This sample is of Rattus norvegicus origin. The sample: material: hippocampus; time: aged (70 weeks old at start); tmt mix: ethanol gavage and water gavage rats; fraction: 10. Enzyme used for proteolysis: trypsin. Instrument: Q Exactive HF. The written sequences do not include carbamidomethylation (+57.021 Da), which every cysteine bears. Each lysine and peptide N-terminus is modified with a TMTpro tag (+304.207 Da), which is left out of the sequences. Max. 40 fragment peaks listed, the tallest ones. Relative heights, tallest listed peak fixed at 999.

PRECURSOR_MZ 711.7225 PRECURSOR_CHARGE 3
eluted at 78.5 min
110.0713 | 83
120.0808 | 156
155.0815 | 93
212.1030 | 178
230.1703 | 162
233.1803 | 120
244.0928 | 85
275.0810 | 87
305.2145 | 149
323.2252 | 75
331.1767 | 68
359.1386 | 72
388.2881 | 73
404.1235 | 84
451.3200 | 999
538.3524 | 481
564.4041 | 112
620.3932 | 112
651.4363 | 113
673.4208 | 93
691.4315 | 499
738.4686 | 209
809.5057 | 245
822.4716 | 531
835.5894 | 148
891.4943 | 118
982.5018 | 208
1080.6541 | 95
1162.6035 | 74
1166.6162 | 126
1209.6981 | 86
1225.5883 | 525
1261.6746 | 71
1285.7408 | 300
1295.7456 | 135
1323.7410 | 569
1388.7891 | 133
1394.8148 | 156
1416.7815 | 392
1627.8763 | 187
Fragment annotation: {"y1": 451.3200, "b5": 822.4716, "b8": 1225.5883, "b4": 691.4315, "y2": 538.3524, "y5": 809.5057, "y4": 738.4686, "b6": 982.5018, "whole tag": 305.2145, "y3": 651.4363, "b3": 620.3932, "b4-H2O": 673.4208, "internal-CN": 275.0810, "internal-NE": 244.0928, "internal-CNE": 404.1235}
Rank 1: LTTAMCNEVASLSK 99%
Mods: only the fixed ones
Calculated mass: 2132.1467 Da
Share of listed intensity explained: 54%